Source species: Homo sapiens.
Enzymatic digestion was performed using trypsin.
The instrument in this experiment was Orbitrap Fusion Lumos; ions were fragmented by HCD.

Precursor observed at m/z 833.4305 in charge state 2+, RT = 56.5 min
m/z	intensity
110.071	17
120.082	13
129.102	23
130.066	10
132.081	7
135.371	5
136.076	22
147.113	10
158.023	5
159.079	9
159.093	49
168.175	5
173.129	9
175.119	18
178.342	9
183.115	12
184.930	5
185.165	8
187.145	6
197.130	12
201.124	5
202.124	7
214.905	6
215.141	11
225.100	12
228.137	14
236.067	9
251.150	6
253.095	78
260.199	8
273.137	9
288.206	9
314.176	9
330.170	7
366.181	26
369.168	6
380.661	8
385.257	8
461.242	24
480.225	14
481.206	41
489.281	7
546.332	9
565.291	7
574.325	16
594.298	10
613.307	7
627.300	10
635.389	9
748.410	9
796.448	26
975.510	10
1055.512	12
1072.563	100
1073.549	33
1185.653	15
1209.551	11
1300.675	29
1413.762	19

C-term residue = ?
Arginine [R].

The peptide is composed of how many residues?
Number of residues: 15.

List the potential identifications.
DHIN(+0.98)LPGFSGQNPLR
Probability: 99%
Runners-up: none

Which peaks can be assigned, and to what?
y1	175.119
y2	288.206
y3	385.257
y9	975.510
y10	1072.563
y11	1185.653
y12	1300.675
y13	1413.762
b2	253.095
b3	366.181
b4	481.206
b5	594.298
a2	225.100
imm(H)	110.071
imm(F)	120.082

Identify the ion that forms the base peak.
The peak at m/z 1072.563 is assigned to y10, which represents the last 10 residues (PGFSGQNPLR), charge 1+.

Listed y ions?
y1, y2, y3, y9, y10, y11, y12 and y13.